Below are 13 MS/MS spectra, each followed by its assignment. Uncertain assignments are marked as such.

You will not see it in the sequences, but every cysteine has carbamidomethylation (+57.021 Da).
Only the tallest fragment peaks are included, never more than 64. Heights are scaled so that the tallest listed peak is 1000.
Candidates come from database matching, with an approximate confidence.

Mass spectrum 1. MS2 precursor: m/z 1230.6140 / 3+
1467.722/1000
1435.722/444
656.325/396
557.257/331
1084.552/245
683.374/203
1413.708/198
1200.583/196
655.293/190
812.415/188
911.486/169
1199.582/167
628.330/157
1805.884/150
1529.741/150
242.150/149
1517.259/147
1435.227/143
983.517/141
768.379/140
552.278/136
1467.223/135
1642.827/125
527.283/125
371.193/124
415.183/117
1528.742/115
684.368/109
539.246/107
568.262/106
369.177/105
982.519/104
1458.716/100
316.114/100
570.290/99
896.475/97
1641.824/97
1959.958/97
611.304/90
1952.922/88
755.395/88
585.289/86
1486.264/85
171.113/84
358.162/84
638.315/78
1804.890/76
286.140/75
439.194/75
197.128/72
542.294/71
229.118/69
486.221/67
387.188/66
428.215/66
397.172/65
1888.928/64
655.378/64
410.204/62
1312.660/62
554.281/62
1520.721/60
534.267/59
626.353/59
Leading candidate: AAVEEGVVPGGGSTLIEVAM[+15.9949]YLDTIDTSKLSYEEK selected as M+2, firm
Ion assignments: [(171.11, "int(AV)"), (197.13, "int(VP)"), (229.12, "int(VE)"), (242.15, "b3"), (286.14, "int(EGV)"), (316.11, "int(EEG)"), (358.16, "int(VEE)"), (371.19, "b4"), (387.19, "y3-H2O"), (415.18, "int(VEEG)"), (534.27, "y9-NH3²⁺"), (539.25, "b6-H2O"), (557.26, "b6"), (568.26, "y4"), (628.33, "a7"), (638.32, "b7-H2O"), (655.29, "y5"), (656.33, "b7"), (755.40, "b8"), (768.38, "y6"), (812.42, "y14-H2O²⁺"), (896.48, "y7"), (1084.55, "y9"), (1199.58, "y10"), (1200.58, "y10 iso1"), (1312.66, "y11"), (1413.71, "y12"), (1435.23, "y27-CH4SO²⁺"), (1435.72, "y27-CH4SO²⁺ iso1"), (1458.72, "y27-NH3²⁺"), (1467.22, "y27²⁺"), (1467.72, "y27²⁺ iso1"), (1517.26, "b30²⁺"), (1528.74, "y13"), (1529.74, "y13 iso1"), (1641.82, "y14"), (1642.83, "y14 iso1"), (1804.89, "y15"), (1805.88, "y15 iso1")]

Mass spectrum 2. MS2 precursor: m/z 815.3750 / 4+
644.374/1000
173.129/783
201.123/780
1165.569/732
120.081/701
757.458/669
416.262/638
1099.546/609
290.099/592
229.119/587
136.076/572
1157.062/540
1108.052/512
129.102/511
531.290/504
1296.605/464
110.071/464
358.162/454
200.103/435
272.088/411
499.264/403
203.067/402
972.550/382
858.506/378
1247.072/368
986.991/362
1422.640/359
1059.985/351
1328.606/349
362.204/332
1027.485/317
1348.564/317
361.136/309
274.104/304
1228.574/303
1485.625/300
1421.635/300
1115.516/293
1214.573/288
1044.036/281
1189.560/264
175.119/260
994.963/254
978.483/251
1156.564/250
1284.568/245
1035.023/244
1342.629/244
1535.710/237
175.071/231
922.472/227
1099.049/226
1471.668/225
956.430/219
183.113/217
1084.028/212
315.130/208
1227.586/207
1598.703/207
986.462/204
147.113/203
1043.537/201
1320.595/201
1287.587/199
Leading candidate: unassigned

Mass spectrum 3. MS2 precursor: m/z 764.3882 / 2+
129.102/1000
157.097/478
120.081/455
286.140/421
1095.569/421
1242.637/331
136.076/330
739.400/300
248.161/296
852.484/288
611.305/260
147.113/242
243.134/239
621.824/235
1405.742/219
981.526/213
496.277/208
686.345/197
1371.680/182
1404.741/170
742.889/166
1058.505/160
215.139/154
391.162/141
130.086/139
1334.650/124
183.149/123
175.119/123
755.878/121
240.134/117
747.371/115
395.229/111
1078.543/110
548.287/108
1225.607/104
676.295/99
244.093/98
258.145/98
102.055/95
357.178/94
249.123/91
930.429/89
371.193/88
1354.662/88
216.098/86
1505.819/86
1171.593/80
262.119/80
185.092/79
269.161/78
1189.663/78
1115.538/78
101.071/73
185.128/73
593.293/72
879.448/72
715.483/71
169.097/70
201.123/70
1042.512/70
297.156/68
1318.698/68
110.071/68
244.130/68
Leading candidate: [+42.0106]-IEFNELKDTFTK selected as M+1, good
Ion assignments: [(102.06, "imm E"), (120.08, "imm F"), (129.10, "y1-H2O"), (130.09, "y1-NH3"), (147.11, "y1"), (215.14, "int(EL-CO)"), (216.10, "int(NE-CO)"), (243.13, "int(EL)"), (244.09, "int(NE)"), (244.13, "int(KD)"), (248.16, "y2"), (249.12, "int(TF)"), (262.12, "int(FN)"), (357.18, "int(NEL)"), (391.16, "int(EFN)"), (395.23, "y3"), (496.28, "y4"), (548.29, "y9²⁺"), (593.29, "y5-H2O"), (611.31, "y5"), (621.82, "y10²⁺"), (686.35, "y11²⁺"), (739.40, "y6"), (852.48, "y7"), (981.53, "y8"), (1078.54, "y9-NH3"), (1095.57, "y9"), (1225.61, "y10-NH3"), (1242.64, "y10"), (1354.66, "y11-NH3"), (1371.68, "y11")]

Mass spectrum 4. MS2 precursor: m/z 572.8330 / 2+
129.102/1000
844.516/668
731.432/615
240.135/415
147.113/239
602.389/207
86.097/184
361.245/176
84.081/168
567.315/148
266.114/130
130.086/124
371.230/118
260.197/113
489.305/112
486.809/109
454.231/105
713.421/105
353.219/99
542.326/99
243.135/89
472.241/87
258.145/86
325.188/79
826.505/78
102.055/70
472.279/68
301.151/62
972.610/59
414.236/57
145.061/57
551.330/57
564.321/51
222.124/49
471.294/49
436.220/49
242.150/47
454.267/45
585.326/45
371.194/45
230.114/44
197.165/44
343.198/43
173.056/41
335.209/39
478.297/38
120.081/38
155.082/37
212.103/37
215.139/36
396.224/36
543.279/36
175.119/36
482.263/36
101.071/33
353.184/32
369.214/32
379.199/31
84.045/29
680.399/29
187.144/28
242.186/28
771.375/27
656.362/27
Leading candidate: [+42.0106]-EKIEIQTIK selected as M+1, good
Ion assignments: [(84.05, "imm E-H2O"), (84.08, "imm K-NH3"), (86.10, "imm L/I"), (101.07, "imm Q"), (102.06, "imm E"), (129.10, "y1-H2O"), (130.09, "y1-NH3"), (147.11, "y1"), (187.14, "int(TI-CO)"), (212.10, "int(QT-H2O)"), (215.14, "int(TI)"), (230.11, "int(QT)"), (242.15, "int(IQ)"), (242.19, "y2-H2O"), (243.14, "int(IE)"), (260.20, "y2"), (325.19, "int(IQT-H2O)"), (343.20, "int(IQT)"), (353.18, "int(EIQ-H2O)"), (353.22, "int(KIE-H2O)"), (361.25, "y3"), (371.19, "int(EIQ)"), (371.23, "int(KIE)"), (471.29, "y4-H2O"), (472.24, "int(EIQT)"), (472.28, "y4-NH3"), (478.30, "y8-NH3²⁺"), (486.81, "y8²⁺"), (489.31, "y4"), (602.39, "y5"), (713.42, "y6-H2O"), (731.43, "y6"), (826.51, "y7-H2O"), (844.52, "y7"), (972.61, "y8")]

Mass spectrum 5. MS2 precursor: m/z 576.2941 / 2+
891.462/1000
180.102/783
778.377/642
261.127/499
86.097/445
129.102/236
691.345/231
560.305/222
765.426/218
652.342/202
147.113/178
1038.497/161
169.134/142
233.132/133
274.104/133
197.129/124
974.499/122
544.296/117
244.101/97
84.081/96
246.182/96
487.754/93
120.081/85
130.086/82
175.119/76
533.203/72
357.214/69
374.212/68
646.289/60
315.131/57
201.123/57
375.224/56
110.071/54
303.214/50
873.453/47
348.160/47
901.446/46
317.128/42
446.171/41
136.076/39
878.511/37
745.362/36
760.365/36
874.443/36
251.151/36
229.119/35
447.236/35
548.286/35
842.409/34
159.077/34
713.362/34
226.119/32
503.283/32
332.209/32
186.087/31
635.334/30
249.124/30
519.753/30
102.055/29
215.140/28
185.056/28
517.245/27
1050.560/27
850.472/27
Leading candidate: IM[+15.9949]LSMGQEVK, firm
Ion assignments: [(84.08, "imm K-NH3"), (86.10, "imm L/I"), (102.06, "imm E"), (129.10, "y1-H2O"), (130.09, "y1-NH3"), (147.11, "y1"), (186.09, "int(GQ)"), (197.13, "b2-CH4SO"), (201.12, "int(LS)"), (229.12, "int(EV)"), (233.13, "a2"), (246.18, "y2"), (261.13, "b2"), (315.13, "int(GQE)"), (317.13, "int(MGQ)"), (348.16, "int(M[+15.9949]LS)"), (357.21, "y3-H2O"), (374.21, "b3"), (375.22, "y3"), (446.17, "int(MGQE)"), (487.75, "y9-CH4SO²⁺"), (503.28, "y4"), (519.75, "y9²⁺"), (544.30, "parent-CH4SO²⁺"), (560.31, "y5"), (691.35, "y6"), (713.36, "b7-CH4SO"), (778.38, "y7"), (842.41, "b8-CH4SO"), (873.45, "y8-H2O"), (874.44, "y8-NH3"), (891.46, "y8"), (974.50, "y9-CH4SO"), (1038.50, "y9")]

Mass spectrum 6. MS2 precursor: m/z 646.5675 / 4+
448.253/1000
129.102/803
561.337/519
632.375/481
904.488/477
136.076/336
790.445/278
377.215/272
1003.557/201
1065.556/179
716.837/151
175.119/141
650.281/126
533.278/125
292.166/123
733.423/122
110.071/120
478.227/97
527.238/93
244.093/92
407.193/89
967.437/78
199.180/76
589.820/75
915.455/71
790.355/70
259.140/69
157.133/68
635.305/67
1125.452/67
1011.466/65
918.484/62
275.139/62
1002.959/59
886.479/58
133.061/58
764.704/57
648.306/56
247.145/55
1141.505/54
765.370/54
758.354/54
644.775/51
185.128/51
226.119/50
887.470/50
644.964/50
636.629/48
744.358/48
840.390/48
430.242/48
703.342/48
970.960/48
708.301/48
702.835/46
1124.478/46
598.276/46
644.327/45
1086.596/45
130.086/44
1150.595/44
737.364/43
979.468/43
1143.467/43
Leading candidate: YKDQDGQNKFAHM[+15.9949]VNGTAIATTR selected as M+1, firm
Ion assignments: [(110.07, "imm H"), (136.08, "imm Y"), (157.13, "int(AI-CO)"), (175.12, "y1"), (185.13, "int(AI)"), (244.09, "int(DQ)"), (259.14, "y2-NH3"), (275.14, "b2-NH3"), (292.17, "b2"), (377.22, "y3"), (407.19, "b3"), (430.24, "y4-H2O"), (448.25, "y4"), (478.23, "b12³⁺"), (527.24, "b13³⁺"), (561.34, "y5"), (598.28, "b15³⁺"), (632.38, "y6"), (644.33, "y12²⁺"), (648.31, "b11²⁺"), (650.28, "b5"), (716.84, "b12²⁺"), (733.42, "y7"), (790.36, "b13²⁺"), (790.45, "y8"), (886.48, "y9-H2O"), (887.47, "y9-H2O iso1"), (904.49, "y9"), (967.44, "b17-NH3²⁺"), (1002.96, "b18-NH3²⁺"), (1003.56, "y10"), (1011.47, "b18²⁺"), (1086.60, "y11-CH4SO"), (1150.60, "y11")]

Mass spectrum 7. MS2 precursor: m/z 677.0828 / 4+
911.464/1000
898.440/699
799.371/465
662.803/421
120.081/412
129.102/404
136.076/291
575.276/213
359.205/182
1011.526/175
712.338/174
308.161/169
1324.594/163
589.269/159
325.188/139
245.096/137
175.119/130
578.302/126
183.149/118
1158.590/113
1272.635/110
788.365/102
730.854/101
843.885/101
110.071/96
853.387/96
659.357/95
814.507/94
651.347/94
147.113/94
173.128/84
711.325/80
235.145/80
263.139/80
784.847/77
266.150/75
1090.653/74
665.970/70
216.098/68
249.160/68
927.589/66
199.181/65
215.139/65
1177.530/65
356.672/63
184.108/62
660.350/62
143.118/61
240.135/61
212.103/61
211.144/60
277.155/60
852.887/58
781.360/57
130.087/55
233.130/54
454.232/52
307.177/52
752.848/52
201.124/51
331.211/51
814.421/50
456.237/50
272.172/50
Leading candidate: unassigned

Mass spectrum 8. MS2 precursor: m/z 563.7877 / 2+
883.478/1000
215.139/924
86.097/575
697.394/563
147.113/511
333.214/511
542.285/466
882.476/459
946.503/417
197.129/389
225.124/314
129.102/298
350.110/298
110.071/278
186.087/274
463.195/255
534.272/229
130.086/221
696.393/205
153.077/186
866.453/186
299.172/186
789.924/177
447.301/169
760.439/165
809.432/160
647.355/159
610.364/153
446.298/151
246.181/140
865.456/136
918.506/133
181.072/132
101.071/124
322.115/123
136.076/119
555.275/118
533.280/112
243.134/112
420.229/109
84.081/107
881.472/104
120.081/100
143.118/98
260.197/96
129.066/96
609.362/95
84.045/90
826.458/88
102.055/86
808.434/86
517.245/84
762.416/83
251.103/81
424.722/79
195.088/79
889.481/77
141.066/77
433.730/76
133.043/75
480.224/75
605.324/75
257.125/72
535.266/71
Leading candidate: [+42.0106]-HGELINCLK selected as M+1, good
Ion assignments: [(84.05, "imm E-H2O"), (84.08, "imm K-NH3"), (86.10, "imm L/I"), (102.06, "imm E"), (110.07, "imm H"), (129.10, "y1-H2O"), (130.09, "y1-NH3"), (133.04, "imm C(cam)"), (147.11, "y1"), (260.20, "y2"), (420.23, "y3"), (517.25, "y4-NH3"), (534.27, "y4"), (535.27, "y4 iso1"), (647.36, "y5"), (760.44, "y6"), (889.48, "y7"), (946.50, "y8")]

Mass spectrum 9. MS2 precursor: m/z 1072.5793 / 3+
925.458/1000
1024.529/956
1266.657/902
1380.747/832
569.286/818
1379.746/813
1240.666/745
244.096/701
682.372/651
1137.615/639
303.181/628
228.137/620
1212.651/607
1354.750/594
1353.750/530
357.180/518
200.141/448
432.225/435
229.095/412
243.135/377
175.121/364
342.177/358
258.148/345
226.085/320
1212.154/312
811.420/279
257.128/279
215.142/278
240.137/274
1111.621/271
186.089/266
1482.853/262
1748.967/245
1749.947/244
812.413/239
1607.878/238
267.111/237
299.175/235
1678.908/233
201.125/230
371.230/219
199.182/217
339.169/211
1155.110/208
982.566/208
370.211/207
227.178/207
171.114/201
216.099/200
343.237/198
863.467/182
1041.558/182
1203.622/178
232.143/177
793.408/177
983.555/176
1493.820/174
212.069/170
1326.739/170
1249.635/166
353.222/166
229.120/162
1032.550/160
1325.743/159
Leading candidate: no reliable match

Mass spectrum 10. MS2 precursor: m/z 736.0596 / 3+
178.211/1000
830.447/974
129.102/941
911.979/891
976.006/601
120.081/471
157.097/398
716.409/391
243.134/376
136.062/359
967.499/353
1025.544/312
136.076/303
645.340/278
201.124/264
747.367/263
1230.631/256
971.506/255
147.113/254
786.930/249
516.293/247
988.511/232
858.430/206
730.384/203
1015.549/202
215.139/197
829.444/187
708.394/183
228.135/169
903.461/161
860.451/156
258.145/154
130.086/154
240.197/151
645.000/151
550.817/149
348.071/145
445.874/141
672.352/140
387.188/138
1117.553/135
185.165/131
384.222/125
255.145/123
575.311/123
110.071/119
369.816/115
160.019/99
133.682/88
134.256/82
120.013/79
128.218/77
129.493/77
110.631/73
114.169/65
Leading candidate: [+42.0106]-LVQYSTGISNIRDSIPFPR selected as M+1, firm
Ion assignments: [(120.08, "imm F"), (136.08, "imm Y"), (255.15, "y2-NH3"), (258.15, "int(GIS)"), (516.29, "y4"), (550.82, "y9²⁺"), (716.41, "y6"), (786.93, "y14²⁺"), (830.45, "y15²⁺"), (903.46, "y16-NH3²⁺"), (911.98, "y16²⁺"), (967.50, "b17²⁺"), (976.01, "y17²⁺"), (1025.54, "y18²⁺")]

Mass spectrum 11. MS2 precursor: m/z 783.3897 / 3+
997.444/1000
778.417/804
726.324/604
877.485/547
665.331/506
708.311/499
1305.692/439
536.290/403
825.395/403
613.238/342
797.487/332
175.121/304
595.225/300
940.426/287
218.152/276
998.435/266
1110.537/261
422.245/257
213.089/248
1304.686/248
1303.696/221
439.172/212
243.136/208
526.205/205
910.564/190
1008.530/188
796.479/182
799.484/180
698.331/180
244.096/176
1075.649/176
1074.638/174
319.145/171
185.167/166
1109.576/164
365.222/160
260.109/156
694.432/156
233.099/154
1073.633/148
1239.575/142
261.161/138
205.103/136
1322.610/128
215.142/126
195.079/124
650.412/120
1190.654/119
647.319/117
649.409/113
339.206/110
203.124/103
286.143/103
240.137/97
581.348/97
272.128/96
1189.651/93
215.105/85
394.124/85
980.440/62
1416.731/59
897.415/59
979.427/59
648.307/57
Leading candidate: unknown

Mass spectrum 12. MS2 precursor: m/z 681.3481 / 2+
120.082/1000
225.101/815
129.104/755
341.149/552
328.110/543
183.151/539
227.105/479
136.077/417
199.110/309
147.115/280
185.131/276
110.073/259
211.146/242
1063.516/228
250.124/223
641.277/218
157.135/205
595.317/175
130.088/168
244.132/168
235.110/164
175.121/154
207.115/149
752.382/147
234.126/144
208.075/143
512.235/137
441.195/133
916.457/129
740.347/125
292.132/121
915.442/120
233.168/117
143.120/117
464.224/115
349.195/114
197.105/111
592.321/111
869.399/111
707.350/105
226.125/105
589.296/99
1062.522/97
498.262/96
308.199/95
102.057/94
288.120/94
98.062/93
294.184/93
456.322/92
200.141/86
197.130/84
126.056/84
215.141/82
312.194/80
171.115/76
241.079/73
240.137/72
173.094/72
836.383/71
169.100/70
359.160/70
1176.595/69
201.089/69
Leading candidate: no reliable match

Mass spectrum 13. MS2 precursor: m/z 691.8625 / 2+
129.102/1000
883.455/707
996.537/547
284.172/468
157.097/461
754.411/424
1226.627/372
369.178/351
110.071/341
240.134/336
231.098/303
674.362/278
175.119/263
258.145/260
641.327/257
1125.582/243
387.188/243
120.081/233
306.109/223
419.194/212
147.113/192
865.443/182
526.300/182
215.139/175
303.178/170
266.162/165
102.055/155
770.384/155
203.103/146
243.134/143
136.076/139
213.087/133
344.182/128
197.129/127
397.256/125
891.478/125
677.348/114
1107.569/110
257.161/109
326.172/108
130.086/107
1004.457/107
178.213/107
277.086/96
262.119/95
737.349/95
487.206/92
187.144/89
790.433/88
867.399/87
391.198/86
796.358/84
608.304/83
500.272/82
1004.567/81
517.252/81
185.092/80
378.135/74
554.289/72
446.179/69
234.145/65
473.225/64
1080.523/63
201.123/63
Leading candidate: [+42.0106]-ITELELDEIHK selected as M+1, good
Ion assignments: [(102.06, "imm E"), (110.07, "imm H"), (129.10, "y1-H2O"), (130.09, "y1-NH3"), (147.11, "y1"), (266.16, "y2-H2O"), (284.17, "y2"), (326.17, "int(TEL-H2O)"), (344.18, "int(TEL)"), (397.26, "y3"), (473.23, "int(TELE)"), (487.21, "int(ELDE)"), (526.30, "y4"), (554.29, "y9-H2O²⁺"), (641.33, "y5"), (754.41, "y6"), (865.44, "y7-H2O"), (883.46, "y7"), (996.54, "y8"), (1107.57, "y9-H2O"), (1125.58, "y9"), (1226.63, "y10")]

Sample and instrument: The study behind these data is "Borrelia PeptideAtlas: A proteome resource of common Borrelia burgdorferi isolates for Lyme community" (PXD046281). Derived from Borreliella burgdorferi. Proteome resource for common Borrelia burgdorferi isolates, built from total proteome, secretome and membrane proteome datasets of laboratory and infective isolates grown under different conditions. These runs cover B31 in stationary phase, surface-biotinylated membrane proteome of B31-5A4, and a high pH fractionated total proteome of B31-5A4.